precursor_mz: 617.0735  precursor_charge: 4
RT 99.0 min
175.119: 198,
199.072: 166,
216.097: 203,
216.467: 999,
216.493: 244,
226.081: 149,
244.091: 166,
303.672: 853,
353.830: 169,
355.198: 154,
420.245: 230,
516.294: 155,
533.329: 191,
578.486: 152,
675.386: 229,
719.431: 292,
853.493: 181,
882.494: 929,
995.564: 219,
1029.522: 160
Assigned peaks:
a2: 216.097
b2-H2O: 226.081
b2: 244.091
internal-PEK: 355.198
y4: 420.245
y5: 533.329
y12++: 675.386
y7: 719.431
y15++: 853.493
y8: 882.494
Proposed peptide: NEAGAMWLKDPEKIYSVISSVK (good, 90%)
Modified residues: none; Elemental formula: C111H177N27O34S; Calculated mass: 2464.2672 Da; Precursor error: -0.9 ppm; Explained intensity: 45%; Backbone bonds with an ion: 7 of 21; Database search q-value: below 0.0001; From protein: tRNA-dihydrouridine synthase (dusB, A0AAX1K1U0); Position in protein: 116-137; Organism: Streptococcus mutans; Precursor neutral mass: 2464.265 Da; Stretches of unproven order: N1-E2, A3-W7, L8-D10, P11-I14, S16-V17, S19-K22

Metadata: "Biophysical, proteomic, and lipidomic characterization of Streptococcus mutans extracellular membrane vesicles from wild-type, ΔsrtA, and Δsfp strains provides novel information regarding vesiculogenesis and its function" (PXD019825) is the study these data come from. Origin (species): Streptococcus mutans serotype C. Sample details: material: cytoplasmic membrane; medium: Terleckyj defined medium; genotype: wild type. Protein cleavage by trypsin. The peptides were measured on Q Exactive HF.